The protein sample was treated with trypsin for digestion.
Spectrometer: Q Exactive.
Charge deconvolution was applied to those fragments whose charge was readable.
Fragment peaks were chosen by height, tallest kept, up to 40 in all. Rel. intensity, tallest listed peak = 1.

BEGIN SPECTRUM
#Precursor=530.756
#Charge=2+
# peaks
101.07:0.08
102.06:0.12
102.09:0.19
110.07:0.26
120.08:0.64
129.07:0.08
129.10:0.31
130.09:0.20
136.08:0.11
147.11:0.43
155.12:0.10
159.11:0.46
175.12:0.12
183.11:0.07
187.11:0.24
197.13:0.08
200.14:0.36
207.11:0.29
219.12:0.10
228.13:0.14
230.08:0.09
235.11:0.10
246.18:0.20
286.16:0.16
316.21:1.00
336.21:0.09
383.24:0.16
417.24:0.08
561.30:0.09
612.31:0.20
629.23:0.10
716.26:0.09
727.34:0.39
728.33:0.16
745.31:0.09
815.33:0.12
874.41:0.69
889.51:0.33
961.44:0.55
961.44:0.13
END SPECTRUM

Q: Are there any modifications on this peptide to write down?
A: Modifications to report: none.

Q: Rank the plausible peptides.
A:
1) VSFDNDHVK [99%]

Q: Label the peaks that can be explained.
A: 147.11 (y1), 246.18 (y2), 383.24 (y3), 612.31 (y5), 727.34 (y6), 874.41 (y7), 961.44 (y8), 187.11 (b2), 815.33 (b7), 129.10 (y1-H2O), 130.09 (y1-NH3), 159.11 (a2), 207.11 (internal SF-CO), 230.08 (internal DN), 235.11 (internal SF), 110.07 (immonium H), 120.08 (immonium F)

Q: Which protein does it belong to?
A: Collagen alpha-1(XII) chain (col12a1a, A0AB32TBL0), residues 2634 to 2642.

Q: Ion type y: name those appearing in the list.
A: y1, y2, y3, y5, y6, y7 and y8.

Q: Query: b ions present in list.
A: b2 and b7.

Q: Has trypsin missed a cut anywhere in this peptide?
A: No missed cleavages.